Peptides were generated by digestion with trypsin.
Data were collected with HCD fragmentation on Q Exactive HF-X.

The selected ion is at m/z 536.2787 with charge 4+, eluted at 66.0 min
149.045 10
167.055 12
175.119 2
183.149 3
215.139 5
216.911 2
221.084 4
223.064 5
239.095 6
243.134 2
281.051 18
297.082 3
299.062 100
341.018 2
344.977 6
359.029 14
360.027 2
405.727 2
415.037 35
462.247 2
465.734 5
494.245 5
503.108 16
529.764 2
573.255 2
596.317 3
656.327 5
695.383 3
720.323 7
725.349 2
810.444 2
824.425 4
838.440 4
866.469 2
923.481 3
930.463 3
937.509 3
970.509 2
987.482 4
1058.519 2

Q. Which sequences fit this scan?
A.
#1 LEDGRGPLVFAGPIFM(+15.99)NHR - 0.99

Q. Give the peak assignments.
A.
- y1, 175.119
- a2, 215.139
- b2, 243.134
- y8-64^2+, 462.247
- y7^2+, 465.734
- y8^2+, 494.245
- y9^2+, 529.764
- y4, 573.255
- y5-64, 656.327
- y5, 720.323
- a8, 810.444
- b8, 838.440
- y8-64, 923.481
- y7, 930.463
- b9, 937.509
- y8, 987.482
- y9, 1058.519

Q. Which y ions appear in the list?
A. y1, y4, y5, y7, y8 and y9.

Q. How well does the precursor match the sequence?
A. The theoretical m/z is 536.2783, which gives an error of +0.8 ppm.

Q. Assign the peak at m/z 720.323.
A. The ion at m/z 720.323 is y5, corresponding to the last 5 residues (FMNHR), charge 1+.